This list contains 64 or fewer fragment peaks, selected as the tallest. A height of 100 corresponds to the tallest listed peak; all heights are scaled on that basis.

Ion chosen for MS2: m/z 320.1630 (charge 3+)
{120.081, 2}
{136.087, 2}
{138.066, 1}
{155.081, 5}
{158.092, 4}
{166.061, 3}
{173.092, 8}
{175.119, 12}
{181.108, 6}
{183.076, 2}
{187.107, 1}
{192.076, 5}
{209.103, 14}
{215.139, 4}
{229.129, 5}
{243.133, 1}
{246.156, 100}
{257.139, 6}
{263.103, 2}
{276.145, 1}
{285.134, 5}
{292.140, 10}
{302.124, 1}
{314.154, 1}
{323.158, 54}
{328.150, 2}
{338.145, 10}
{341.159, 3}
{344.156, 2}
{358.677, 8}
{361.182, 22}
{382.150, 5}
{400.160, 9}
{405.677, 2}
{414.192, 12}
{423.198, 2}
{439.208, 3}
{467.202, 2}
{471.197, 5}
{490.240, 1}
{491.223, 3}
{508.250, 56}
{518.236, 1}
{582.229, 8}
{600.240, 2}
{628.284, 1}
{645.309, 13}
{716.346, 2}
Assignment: IEAHFDAR (0.99)
Modifications: none
Elemental formula: C42H63N13O13
Matched intensity: 84%
Source protein: Titin (TTN, Q8WZ42)
Protein positions: 225-232
Organism: Homo sapiens
Precursor neutral mass: 957.467 Da
Annotated peaks:
246.156: y2+
508.250: y4+
323.158: y5++
361.182: y3+
209.103: int. AH
645.309: y5+
414.192: y7-H2O++
175.119: y1+
338.145: int. EAH
400.160: int. HFD
358.677: y6++
181.108: int. AH-CO
257.139: int. HF-CO
229.129: y2-NH3+
285.134: int. HF
471.197: int. AHFD
158.092: y1-NH3+
215.139: a2+
491.223: y4-NH3+
423.198: y7++
263.103: int. FD
344.156: y3-NH3+
716.346: y6+
120.081: F immonium
243.133: b2+
490.240: y4-H2O+
628.284: y5-NH3+

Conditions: Material from Homo sapiens was analysed. The sample: clinical group: histologically normal; time: fetal; material: heart; extract: basic reversed-phase peptide fractionation; method: basic reversed-phase fractionation, LTQ Orbitrap Elite; fraction: 12. The proteins underwent trypsin digestion. Acquired with HCD fragmentation.